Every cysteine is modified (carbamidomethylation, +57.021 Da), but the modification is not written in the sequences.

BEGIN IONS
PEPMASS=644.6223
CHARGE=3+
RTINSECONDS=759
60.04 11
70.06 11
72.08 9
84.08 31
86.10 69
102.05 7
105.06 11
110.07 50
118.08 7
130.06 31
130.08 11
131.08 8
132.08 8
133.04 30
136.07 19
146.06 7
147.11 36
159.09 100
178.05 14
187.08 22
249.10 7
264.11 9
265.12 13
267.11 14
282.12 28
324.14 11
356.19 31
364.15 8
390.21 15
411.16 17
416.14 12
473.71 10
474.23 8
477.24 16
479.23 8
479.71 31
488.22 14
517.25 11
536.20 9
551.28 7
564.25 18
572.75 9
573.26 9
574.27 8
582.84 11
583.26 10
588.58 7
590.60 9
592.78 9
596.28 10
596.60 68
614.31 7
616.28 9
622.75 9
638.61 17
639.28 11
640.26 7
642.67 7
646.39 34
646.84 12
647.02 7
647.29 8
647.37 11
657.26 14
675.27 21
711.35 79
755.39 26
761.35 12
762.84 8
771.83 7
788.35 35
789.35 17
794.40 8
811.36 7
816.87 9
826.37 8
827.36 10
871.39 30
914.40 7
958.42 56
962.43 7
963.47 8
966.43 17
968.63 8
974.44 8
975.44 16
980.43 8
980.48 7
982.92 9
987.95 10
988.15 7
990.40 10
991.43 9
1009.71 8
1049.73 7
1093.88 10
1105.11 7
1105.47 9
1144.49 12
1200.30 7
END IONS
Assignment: SGHETYLWSCPHSGWK
Estimated confidence: 0.99
Mods: only the fixed ones | Precursor mass error: +1.6 ppm | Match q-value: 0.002 | Precursor neutral mass: 1930.845 Da | Order not shown by the fragments: S1-G2, T5-Y6, G14-W15
Labelled peaks: [(147.11, "y1"), (390.21, "y3"), (477.24, "y4"), (614.31, "y5"), (711.35, "y6"), (356.19, "y6^2+"), (871.39, "y7"), (958.42, "y8"), (479.71, "y8^2+"), (1144.49, "y9"), (572.75, "y9^2+"), (761.35, "y12^2+"), (596.60, "y14^3+"), (282.12, "b3"), (411.16, "b4"), (675.27, "b6"), (788.35, "b7"), (974.44, "b8"), (771.83, "b13^2+"), (596.28, "y5-H2O"), (564.25, "y9-NH3^2+"), (816.87, "y13-H2O^2+"), (914.40, "y15-NH3^2+"), (264.11, "b3-H2O"), (657.26, "b6-H2O"), (60.04, "a1"), (638.61, "precursor-H2O^3+"), (966.43, "precursor^2+"), (249.10, "internal HE-H2O"), (265.12, "internal TY"), (267.11, "internal HE"), (70.06, "immonium P"), (86.10, "immonium L/I"), (110.07, "immonium H"), (133.04, "immonium C(cam)"), (159.09, "immonium W")]

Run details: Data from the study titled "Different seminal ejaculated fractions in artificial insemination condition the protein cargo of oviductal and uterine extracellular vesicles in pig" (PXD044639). The sample was taken from Sus scrofa domesticus. Sample details: strain: Large White x Landrace crossbred sows; time: day 6 after onset of estrus or insemination; method: Agilent 6550 Q-TOF, reversed-phase C18, positive ESI, auto MS/MS. Cleaved with trypsin. Fragmentation: CID.